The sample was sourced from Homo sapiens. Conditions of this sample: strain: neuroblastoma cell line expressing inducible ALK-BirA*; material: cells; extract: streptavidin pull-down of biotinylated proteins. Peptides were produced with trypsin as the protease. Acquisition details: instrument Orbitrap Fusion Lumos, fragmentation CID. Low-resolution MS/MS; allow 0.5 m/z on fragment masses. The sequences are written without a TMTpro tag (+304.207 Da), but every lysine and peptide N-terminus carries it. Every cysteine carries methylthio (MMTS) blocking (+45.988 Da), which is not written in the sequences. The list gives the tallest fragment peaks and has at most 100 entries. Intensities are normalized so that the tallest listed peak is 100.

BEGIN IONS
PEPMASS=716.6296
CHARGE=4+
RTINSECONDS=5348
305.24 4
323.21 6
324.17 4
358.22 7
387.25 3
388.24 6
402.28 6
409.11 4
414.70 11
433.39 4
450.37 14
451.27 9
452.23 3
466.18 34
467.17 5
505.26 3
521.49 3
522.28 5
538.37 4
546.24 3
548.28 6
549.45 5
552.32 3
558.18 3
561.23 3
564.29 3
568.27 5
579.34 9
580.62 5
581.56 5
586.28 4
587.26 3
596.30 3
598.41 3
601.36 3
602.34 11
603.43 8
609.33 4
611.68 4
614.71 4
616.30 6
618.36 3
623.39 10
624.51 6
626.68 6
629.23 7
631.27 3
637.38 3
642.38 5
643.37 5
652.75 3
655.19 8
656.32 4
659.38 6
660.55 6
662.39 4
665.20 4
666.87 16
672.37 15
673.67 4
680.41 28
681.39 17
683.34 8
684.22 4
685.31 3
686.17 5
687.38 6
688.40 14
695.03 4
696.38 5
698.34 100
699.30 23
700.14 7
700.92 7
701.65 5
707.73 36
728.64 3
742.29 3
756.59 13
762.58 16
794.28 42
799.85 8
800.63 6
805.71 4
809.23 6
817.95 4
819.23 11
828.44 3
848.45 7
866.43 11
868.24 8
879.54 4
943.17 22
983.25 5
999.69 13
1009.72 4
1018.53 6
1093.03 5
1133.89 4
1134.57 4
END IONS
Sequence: LIALLANGEFHSGEQLGETLGM[Oxidation]SR
How sure: very strong, 99%
Also possible: none
Share of listed intensity explained: 19%
Bonds covered: 8 of 23
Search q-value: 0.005
Protein match: Bifunctional ligase/repressor BirA (birA, P06709)
Position in protein: 10-33
Organism: Escherichia coli
Precursor neutral mass: 2862.489 Da
Fragment annotation: 409.11 (y3), 466.18 (y4), 579.34 (y5), 680.41 (y6), 866.43 (y8), 602.34 (b3), 450.37 (b6²⁺), 943.17 (b15²⁺), 999.69 (b16²⁺), 662.39 (y6-H2O), 848.45 (y8-H2O), 467.17 (y4 M+1)